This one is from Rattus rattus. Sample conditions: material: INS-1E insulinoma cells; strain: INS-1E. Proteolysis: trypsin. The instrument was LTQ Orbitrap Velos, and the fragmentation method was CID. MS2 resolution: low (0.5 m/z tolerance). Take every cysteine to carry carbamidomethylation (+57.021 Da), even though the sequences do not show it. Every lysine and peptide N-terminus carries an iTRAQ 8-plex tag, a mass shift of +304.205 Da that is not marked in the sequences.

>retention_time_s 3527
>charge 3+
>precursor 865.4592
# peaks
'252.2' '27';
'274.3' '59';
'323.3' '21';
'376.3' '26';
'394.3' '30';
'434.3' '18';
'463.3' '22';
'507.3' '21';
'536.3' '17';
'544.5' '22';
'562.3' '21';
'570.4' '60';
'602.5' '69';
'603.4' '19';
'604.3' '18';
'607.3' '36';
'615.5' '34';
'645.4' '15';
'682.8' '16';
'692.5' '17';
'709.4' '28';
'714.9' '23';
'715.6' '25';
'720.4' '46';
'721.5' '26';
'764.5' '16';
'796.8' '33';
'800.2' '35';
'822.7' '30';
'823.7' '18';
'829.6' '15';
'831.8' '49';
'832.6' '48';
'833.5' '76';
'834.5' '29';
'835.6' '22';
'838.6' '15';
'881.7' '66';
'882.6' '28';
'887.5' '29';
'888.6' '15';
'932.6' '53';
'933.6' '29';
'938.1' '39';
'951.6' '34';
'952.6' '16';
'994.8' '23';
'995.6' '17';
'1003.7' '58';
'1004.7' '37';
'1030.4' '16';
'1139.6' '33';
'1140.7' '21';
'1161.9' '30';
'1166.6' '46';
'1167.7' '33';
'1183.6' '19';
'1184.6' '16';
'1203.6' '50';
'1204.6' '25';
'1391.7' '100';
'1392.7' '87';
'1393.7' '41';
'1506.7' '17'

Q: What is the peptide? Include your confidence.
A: ASVM[Oxidation]LEHDPQYAVILAFDVR
Confidence: 99%
Close rivals: none

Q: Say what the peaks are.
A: y2 274.3, b1 376.3, b2 463.3, y4 536.3, b3 562.3, b8(2+) 602.5, y5 607.3, b4 709.4, b10(2+) 714.9, y6 720.4, y6 iso1 721.5, b11(2+) 796.8, y14(2+) 822.7, b12(2+) 831.8, y7 833.5, y7 iso1 834.5, b13(2+) 881.7, y8 932.6, y8 iso1 933.6, b14(2+) 938.1, b6 951.6, b6 iso1 952.6, b15(2+) 994.8, y9 1003.7, y9 iso1 1004.7, b16(2+) 1030.4, y10 1166.6, y10 iso1 1167.7, b8 1203.6, b8 iso1 1204.6, y12 1391.7, y12 iso1 1392.7, y13 1506.7

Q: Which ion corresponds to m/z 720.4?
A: The peak at m/z 720.4 comes from y6, that is, the last 6 residues (LAFDVR), charge 1+.

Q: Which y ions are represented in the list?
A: y2, y4, y5, y6, y7, y8, y9, y10, y12, y13 and y14.

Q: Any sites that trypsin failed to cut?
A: No site was missed.

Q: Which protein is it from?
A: Eukaryotic translation initiation factor 5B (Eif5b, B2GUV7, Rattus norvegicus), residues 1017 to 1036 (shared; other genes: 2).